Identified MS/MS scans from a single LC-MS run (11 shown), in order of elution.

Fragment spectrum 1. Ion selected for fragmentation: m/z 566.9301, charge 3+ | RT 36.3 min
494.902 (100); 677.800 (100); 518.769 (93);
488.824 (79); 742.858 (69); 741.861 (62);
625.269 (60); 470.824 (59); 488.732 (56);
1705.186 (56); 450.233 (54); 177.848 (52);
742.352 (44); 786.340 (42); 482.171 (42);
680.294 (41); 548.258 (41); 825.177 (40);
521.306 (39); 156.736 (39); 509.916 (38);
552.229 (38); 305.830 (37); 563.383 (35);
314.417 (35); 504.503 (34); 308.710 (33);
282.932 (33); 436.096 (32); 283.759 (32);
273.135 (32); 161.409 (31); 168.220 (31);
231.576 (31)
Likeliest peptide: SEKQERNFDDATMK
Probability: 0.90
Calculated mass: 1697.7679 Da; Taxon: Homo sapiens; Observed mass: 1697.768 Da
Assigned peaks: 450.233: y4; 494.902: y12³⁺; 625.269: b10²⁺; 677.800: y11²⁺; 680.294: y6

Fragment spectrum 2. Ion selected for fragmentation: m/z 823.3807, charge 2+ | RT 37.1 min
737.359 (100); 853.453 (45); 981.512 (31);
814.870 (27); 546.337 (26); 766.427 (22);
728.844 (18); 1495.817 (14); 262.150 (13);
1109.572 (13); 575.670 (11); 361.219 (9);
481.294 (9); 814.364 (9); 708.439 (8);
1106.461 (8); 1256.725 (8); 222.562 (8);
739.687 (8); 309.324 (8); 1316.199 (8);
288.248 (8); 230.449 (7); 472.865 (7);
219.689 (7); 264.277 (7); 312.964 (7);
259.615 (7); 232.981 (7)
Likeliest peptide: GDYSNQQSGYGKVSR
Probability: 0.99
Calculated mass: 1644.7492 Da; Taxon: Homo sapiens; Observed mass: 1644.747 Da
Assigned peaks: 262.150: y2; 361.219: y3; 546.337: y5; 728.844: y13-NH3²⁺; 737.359: y13²⁺; 766.427: y7; 814.870: precursor-NH3²⁺; 853.453: y8; 981.512: y9; 1109.572: y10

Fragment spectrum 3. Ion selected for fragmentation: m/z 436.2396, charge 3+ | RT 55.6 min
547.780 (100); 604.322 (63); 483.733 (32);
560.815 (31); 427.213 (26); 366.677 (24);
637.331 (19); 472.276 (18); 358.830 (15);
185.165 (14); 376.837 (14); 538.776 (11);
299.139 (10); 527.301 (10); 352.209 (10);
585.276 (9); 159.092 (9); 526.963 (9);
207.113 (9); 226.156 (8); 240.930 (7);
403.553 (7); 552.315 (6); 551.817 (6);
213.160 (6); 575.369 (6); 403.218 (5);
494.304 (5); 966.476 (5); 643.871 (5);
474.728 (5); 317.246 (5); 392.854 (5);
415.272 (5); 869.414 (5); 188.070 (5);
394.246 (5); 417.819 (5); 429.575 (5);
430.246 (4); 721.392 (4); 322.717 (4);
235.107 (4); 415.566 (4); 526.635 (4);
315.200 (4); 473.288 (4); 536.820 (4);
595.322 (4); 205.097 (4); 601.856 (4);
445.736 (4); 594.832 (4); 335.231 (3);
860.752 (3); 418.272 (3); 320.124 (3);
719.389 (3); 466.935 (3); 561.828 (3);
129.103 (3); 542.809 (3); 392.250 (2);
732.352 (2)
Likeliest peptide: VLKPHFHKDW
Probability: 0.99
Calculated mass: 1305.6982 Da; Taxon: Homo sapiens; Observed mass: 1305.697 Da
Assigned peaks: 159.092: imm W; 185.165: a2; 205.097: y1; 213.160: b2; 226.156: int. KP; 320.124: y2; 366.677: y5²⁺; 403.218: y9³⁺; 403.553: y9³⁺ M+1; 430.246: b7²⁺; 474.728: y7-H2O²⁺; 483.733: y7²⁺; 494.304: b8²⁺; 538.776: y8-H2O²⁺; 542.809: b9-H2O²⁺; 547.780: y8²⁺; 551.817: b9²⁺; 552.315: b9²⁺ M+1; 575.369: b5; 585.276: y4; 595.322: y9-H2O²⁺; 604.322: y9²⁺; 732.352: y5; 869.414: y6; 966.476: y7

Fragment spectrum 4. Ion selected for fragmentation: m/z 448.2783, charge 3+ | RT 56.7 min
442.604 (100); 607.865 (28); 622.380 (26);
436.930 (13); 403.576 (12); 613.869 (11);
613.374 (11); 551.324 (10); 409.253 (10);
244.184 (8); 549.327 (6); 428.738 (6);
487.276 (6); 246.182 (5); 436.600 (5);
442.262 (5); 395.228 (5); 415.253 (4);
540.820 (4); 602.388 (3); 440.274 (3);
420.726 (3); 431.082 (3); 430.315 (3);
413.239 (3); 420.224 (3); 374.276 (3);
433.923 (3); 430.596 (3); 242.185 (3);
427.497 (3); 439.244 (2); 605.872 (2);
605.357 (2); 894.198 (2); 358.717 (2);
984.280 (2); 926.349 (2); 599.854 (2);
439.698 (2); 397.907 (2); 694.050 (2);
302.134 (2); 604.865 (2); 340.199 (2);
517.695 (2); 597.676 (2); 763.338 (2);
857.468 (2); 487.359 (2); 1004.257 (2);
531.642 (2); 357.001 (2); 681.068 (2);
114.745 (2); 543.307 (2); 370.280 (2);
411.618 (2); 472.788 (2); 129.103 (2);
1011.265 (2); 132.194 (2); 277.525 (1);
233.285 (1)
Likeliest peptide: KLKAWNDIKKV
Probability: 0.99
Calculated mass: 1341.8133 Da; Taxon: Homo sapiens; Observed mass: 1341.813 Da
Assigned peaks: 242.185: b2; 244.184: y4²⁺; 246.182: y2; 358.717: y6²⁺; 370.280: b3; 374.276: y3; 420.224: b7-NH3²⁺; 428.738: b7²⁺; 442.604: precursor-NH3³⁺; 487.276: y8²⁺; 487.359: y4; 549.327: b9²⁺; 551.324: y9²⁺; 602.388: y5; 604.865: b10-NH3²⁺; 607.865: y10²⁺; 613.374: b10²⁺

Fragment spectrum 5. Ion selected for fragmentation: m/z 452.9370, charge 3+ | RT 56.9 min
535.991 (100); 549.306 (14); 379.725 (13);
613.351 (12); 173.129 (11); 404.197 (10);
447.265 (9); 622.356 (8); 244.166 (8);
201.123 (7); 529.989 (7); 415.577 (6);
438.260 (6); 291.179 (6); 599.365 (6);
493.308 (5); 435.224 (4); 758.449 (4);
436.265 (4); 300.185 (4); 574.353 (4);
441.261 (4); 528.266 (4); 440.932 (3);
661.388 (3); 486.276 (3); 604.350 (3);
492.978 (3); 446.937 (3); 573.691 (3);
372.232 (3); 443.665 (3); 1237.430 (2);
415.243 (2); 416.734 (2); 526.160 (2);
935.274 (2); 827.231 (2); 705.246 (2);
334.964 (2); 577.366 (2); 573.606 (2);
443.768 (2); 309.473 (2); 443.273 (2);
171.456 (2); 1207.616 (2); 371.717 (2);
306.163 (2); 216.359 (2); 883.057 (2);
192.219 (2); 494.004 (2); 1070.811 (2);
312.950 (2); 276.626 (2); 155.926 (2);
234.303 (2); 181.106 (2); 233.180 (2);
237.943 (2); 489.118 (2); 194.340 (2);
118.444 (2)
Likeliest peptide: GRSGKLPSGVSAKL
Probability: 0.90
Calculated mass: 1355.7885 Da; Taxon: Homo sapiens; Observed mass: 1355.789 Da
Assigned peaks: 201.123: y4-NH3²⁺; 291.179: b6-H2O²⁺; 300.185: b6²⁺; 379.725: y8²⁺; 436.265: y9²⁺; 446.937: precursor-H2O³⁺; 447.265: precursor-NH3³⁺; 486.276: b5; 549.306: b12²⁺; 574.353: y6; 599.365: b6; 604.350: b13-H2O²⁺; 613.351: b13²⁺; 661.388: y7; 758.449: y8

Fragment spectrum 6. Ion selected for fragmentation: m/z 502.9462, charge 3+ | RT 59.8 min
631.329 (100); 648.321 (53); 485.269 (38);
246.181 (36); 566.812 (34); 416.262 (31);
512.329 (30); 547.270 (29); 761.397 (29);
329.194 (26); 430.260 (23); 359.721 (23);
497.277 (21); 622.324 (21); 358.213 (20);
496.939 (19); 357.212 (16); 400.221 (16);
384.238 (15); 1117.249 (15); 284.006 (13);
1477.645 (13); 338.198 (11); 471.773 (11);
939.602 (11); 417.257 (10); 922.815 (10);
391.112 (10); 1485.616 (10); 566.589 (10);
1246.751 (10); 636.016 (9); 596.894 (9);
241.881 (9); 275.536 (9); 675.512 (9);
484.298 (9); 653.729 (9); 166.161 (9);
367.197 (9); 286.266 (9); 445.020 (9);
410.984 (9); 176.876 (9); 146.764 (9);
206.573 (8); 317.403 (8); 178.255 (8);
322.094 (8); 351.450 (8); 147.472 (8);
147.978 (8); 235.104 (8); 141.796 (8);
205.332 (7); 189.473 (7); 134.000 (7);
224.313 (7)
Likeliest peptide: NRLKYALTGDEVK
Probability: 0.99
Calculated mass: 1505.8202 Da; Observed mass: 1505.817 Da
Assigned peaks: 246.181: y2; 329.194: b5-H2O²⁺; 338.198: b5²⁺; 357.212: y3-H2O; 384.238: b3; 430.260: b7²⁺; 471.773: b8-H2O²⁺; 496.939: precursor-H2O³⁺; 497.277: precursor-NH3³⁺; 512.329: b4; 547.270: y5; 566.812: b10²⁺; 622.324: b11-H2O²⁺; 631.329: b11²⁺; 648.321: y6; 761.397: y7

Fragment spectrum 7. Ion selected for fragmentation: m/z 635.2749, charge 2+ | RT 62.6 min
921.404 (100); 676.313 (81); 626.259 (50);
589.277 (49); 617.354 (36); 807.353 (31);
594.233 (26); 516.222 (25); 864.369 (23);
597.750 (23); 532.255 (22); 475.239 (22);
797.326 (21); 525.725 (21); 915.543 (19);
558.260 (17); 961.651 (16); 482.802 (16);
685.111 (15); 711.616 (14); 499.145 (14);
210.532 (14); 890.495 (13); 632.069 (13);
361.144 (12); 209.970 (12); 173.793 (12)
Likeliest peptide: YGQGGMSGGGWRG
Probability: 0.99
Calculated mass: 1268.5357 Da; Taxon: Homo sapiens; Observed mass: 1268.535 Da
Assigned peaks: 475.239: y4; 516.222: y11-H2O²⁺; 532.255: y5; 589.277: y6; 594.233: b6; 597.750: b12²⁺; 626.259: precursor-H2O²⁺; 676.313: y7; 807.353: y8; 864.369: y9; 921.404: y10

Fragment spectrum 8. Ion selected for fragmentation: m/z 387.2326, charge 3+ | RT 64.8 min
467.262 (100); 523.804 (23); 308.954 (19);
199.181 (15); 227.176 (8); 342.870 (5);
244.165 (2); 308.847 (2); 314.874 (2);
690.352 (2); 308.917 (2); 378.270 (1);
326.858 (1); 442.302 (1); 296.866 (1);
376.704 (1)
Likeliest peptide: LLYRGDVVPK
Probability: 0.90
Calculated mass: 1158.6761 Da; Observed mass: 1158.676 Da
Assigned peaks: 199.181: a2; 227.176: b2; 244.165: y2; 442.302: y4; 467.262: y8²⁺; 523.804: y9²⁺

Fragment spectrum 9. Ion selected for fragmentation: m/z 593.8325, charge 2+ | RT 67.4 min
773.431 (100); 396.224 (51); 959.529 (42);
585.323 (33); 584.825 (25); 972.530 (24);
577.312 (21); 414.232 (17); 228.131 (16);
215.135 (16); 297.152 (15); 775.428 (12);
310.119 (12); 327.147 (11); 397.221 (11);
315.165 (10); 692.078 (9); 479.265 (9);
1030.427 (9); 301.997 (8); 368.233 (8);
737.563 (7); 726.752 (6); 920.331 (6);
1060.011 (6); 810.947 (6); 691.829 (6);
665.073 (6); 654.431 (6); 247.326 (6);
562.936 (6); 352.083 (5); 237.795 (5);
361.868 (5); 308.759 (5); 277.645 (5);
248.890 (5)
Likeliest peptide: VQSVPGAHPVPV
Probability: 0.90
Calculated mass: 1185.6506 Da; Taxon: Homo sapiens; Observed mass: 1185.650 Da
Assigned peaks: 215.135: y2; 228.131: b2; 297.152: b3-H2O; 315.165: b3; 396.224: b4-H2O; 414.232: b4; 584.825: precursor-H2O²⁺; 585.323: precursor-NH3²⁺; 773.431: y8; 959.529: y10; 972.530: b10

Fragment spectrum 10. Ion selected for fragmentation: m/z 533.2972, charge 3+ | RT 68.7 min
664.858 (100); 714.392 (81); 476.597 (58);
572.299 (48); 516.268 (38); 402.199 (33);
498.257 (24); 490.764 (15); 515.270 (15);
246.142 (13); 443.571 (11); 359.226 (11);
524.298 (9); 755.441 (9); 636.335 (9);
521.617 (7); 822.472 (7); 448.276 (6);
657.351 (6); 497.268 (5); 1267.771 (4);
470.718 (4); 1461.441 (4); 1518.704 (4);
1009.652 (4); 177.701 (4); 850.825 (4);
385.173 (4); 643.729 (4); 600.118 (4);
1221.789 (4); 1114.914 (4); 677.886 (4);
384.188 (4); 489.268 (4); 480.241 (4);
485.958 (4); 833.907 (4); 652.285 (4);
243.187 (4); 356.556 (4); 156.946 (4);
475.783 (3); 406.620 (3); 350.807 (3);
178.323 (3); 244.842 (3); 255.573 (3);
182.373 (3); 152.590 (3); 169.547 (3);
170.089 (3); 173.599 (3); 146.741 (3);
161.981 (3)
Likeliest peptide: GIVGKYGTRYGASLR
Probability: 0.90
Calculated mass: 1596.8736 Da; Taxon: Homo sapiens; Observed mass: 1596.870 Da
Assigned peaks: 443.571: y12³⁺; 476.597: y13³⁺; 490.764: y9²⁺; 572.299: y10²⁺; 636.335: y11²⁺; 664.858: y12²⁺; 714.392: y13²⁺; 822.472: y7

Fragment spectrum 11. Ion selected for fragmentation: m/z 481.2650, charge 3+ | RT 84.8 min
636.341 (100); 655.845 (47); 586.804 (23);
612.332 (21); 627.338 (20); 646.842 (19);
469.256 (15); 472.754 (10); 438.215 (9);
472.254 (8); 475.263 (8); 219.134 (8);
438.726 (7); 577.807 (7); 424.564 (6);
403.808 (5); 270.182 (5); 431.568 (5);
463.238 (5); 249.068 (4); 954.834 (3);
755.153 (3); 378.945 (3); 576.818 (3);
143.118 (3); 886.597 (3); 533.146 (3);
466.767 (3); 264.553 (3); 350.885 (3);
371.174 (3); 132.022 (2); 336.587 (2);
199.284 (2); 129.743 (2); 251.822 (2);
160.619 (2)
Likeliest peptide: GIVGKYGTRYGASL
Probability: 0.90
Calculated mass: 1440.7725 Da; Taxon: Homo sapiens; Observed mass: 1440.773 Da
Assigned peaks: 143.118: a2; 219.134: y2; 270.182: b3; 424.564: y12³⁺; 466.767: b9²⁺; 475.263: precursor-H2O³⁺; 576.818: b11²⁺; 577.807: y11-H2O²⁺; 586.804: y11²⁺; 612.332: b12²⁺; 627.338: y12-H2O²⁺; 636.341: y12²⁺; 646.842: b13-H2O²⁺; 655.845: b13²⁺

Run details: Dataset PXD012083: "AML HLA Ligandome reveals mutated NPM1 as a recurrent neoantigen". The sample analysed here came from Homo sapiens. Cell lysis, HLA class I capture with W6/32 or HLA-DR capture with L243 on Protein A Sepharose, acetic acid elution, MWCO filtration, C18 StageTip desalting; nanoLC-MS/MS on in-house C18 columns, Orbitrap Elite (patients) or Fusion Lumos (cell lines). Recorded for this sample: material: peripheral blood mononuclear cells; clinical group: acute myeloid leukemia; extract: HLA-bound peptides (immunoprecipitation). The spectra come from peptides that were not subjected to protease digestion. Spectra were acquired by CID fragmentation.